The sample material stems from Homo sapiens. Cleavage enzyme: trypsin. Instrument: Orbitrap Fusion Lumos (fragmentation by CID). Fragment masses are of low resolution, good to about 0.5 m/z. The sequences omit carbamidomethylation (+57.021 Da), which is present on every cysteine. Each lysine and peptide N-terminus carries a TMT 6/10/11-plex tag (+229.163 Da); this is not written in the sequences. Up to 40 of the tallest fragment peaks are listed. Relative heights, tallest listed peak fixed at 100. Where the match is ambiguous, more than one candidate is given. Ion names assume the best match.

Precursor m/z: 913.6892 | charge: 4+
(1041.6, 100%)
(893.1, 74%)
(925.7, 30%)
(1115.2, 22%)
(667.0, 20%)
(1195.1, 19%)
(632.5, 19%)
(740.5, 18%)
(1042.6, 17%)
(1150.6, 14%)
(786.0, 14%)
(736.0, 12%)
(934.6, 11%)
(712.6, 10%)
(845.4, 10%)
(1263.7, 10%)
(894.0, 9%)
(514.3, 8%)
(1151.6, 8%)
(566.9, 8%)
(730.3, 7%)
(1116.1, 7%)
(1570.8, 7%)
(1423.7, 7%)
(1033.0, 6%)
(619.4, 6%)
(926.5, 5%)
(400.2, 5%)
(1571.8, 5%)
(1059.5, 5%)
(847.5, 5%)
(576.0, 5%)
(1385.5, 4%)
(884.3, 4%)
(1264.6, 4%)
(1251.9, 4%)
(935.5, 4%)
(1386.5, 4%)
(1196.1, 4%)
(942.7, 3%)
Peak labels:
m/z 400.2: y3 +PQR
m/z 514.3: y4 +N
m/z 730.3: y6 +SE
m/z 845.4: y7 +D
m/z 1059.5: y9 +DV
m/z 736.0: y13++
m/z 893.1: y16++ +PGC
m/z 942.7: y17++ +V
m/z 1041.6: y19++ +PT
m/z 1115.2: y20++ +F
m/z 619.4: b3 +ILY
m/z 847.5: b5 +LD
m/z 934.6: b6 +S
m/z 1150.6: b8 +SE
m/z 576.0: b8++
m/z 1263.7: b9 +I
m/z 632.5: b9++
m/z 1423.7: b10 +C
m/z 712.6: b10++
m/z 1570.8: b11 +F
m/z 786.0: b11++
m/z 925.7: b14-H2O++
m/z 1195.1: y21++ or b20-H2O++
m/z 935.5: b6 13C
m/z 1151.6: b8 13C
m/z 1264.6: b9 13C
m/z 1571.8: b11 13C
Match: ILYLDSSEICFPTVPGCPGAWDVDSENPQR
Confidence in the match: 99%
Other contenders: none
Elemental formula: C158[13C]4H244N39[15N]O52S2; Calculated mass: 3650.7224 Da; Error: +1.4 ppm; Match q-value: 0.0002; From protein: Extended synaptotagmin-1 (ESYT1, Q9BSJ8); Location: 595-624; Protein's organism: Homo sapiens; Observed mass: 3650.728 Da